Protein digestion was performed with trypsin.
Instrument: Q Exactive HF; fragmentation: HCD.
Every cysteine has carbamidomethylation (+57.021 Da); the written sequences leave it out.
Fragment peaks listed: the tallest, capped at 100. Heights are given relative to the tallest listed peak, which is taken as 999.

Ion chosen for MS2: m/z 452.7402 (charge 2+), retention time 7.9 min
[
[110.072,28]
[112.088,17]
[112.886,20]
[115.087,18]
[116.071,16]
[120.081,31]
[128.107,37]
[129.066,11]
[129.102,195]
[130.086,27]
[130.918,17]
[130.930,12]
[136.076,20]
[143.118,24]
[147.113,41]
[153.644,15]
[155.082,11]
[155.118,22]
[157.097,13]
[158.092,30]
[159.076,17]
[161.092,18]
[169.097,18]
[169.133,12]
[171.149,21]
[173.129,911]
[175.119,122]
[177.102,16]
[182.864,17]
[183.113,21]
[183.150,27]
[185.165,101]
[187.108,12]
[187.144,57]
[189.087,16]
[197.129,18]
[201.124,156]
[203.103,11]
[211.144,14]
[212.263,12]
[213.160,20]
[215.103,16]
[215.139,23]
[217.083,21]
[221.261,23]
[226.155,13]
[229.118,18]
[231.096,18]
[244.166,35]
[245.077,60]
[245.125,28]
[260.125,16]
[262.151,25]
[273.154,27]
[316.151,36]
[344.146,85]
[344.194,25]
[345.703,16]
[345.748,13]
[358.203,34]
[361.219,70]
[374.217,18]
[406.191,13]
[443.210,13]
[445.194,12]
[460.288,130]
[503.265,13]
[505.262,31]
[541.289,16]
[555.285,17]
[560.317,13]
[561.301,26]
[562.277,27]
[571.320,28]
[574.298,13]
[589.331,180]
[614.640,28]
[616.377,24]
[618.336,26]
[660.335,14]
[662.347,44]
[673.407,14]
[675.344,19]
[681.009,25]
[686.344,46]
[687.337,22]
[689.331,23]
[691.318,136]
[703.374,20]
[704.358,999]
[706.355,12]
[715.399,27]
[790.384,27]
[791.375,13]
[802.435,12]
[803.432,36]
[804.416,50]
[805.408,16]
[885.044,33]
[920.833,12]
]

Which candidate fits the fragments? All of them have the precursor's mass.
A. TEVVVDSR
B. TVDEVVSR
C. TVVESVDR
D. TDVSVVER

Candidate B.

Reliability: 0.99
Matched peaks:
175.119 → y1
262.151 → y2
361.219 → y3
460.288 → y4
589.331 → y5
704.358 → y6
803.432 → y7
201.124 → b2
316.151 → b3
445.194 → b4
158.092 → y1-17
245.125 → y2-17
344.194 → y3-17
571.320 → y5-18
686.344 → y6-18
687.337 → y6-17
183.113 → b2-18
173.129 → a2
169.097 → internal-VS-18
187.108 → internal-VS
215.103 → internal-VD
217.083 → internal-DE-28
229.118 → internal-EV
245.077 → internal-DE
344.146 → internal-VDE
112.088 → immonium R-17